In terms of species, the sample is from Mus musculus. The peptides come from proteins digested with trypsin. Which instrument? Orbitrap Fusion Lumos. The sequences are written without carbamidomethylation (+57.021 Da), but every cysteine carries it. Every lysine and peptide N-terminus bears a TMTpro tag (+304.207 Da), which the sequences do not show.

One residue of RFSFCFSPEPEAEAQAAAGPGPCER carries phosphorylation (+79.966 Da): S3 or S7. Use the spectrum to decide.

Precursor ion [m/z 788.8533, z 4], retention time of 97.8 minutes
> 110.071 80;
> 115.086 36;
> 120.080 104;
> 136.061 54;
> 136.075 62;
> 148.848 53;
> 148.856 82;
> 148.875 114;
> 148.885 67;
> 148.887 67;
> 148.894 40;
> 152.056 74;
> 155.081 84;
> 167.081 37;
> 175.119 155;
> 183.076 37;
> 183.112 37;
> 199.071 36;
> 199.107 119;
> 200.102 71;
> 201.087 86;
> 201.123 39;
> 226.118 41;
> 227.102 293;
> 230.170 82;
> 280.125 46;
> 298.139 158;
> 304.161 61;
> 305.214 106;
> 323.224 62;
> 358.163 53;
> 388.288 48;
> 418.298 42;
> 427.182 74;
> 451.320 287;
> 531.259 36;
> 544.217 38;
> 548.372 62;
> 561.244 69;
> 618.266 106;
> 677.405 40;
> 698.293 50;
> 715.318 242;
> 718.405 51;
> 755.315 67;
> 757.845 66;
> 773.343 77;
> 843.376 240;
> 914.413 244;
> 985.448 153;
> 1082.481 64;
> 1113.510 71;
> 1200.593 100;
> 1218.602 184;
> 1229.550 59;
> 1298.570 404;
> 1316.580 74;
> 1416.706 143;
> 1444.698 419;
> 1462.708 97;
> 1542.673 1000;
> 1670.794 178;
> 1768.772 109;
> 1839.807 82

RFS[Phospho]FCFSPEPEAEAQAAAGPGPCER, modified at S3. The ions b5 at 1082.481 and b6 at 1229.550 fit S3 and not S7.

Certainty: high
Assignments: F immonium (120.080), int. GP (155.081), y1 (175.119), int. EA-H2O (183.076), int. PE-CO (199.107), int. AQ (200.102), int. EA (201.087), int. AGP (226.118), int. PE (227.102), int. PEA (298.139), y2 (304.161), intact tag (305.214), y6^2 (358.163), int. EPEA (427.182), y4-NH3 (544.217), y4 (561.244), y5 (618.266), b3-H3PO4 (677.405), y6-NH3 (698.293), y6 (715.318), y7-NH3 (755.315), y8 (843.376), y9 (914.413), y10 (985.448), b5 (1082.481), y11 (1113.510), b7-H3PO4 (1218.602), b6 (1229.550), b7-H2O (1298.570), b7 (1316.580), b9-H3PO4 (1444.698), b9 (1542.673), b11-H3PO4 (1670.794), b11 (1768.772), b12 (1839.807)